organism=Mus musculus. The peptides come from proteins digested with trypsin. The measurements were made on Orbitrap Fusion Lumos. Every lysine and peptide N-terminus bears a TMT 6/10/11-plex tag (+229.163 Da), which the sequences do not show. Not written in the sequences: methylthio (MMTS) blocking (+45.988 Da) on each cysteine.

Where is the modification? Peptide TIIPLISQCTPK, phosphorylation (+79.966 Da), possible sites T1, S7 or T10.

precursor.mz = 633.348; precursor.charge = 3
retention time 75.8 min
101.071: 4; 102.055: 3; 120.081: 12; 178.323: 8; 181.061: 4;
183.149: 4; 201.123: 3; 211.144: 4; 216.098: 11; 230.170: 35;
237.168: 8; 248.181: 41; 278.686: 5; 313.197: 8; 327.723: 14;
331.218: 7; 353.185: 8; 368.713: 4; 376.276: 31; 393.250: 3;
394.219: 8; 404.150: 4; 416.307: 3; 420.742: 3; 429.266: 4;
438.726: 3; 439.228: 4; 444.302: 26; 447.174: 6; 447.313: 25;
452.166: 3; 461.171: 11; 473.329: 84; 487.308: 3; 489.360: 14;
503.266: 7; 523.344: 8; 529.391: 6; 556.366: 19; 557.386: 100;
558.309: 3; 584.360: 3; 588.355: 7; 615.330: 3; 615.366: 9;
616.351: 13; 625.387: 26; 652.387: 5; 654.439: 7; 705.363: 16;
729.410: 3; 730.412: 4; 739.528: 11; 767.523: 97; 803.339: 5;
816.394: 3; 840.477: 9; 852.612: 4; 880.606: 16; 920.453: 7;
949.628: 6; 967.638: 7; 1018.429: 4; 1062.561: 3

What is seen for y4 at 803.339 and b7 at 967.638 fits T10 and does not fit S7. Compatible with b2 at 444.302, b3 at 557.386 and b5 at 767.523: T10. Not compatible: T1. The peptide is TIIPLISQCT(+79.97)PK, with the modification on T10.

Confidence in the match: secure
Fragment annotation:
101.07,imm Q
183.15,internal IP-CO
201.12,internal IS
211.14,internal IP
216.10,internal SQ
230.17,cleaved tag
237.17,y2^2+
278.69,y3-H3PO4^2+
331.22,b1
353.19,y4-H3PO4^2+
376.28,y1
416.31,a2
444.30,b2
473.33,y2
529.39,a3
556.37,y3-H3PO4
557.39,b3
654.44,b4
705.36,y4-H3PO4
739.53,a5
767.52,b5
803.34,y4
852.61,a6
880.61,b6
920.45,y6-H3PO4
949.63,b7-H2O
967.64,b7
1018.43,y6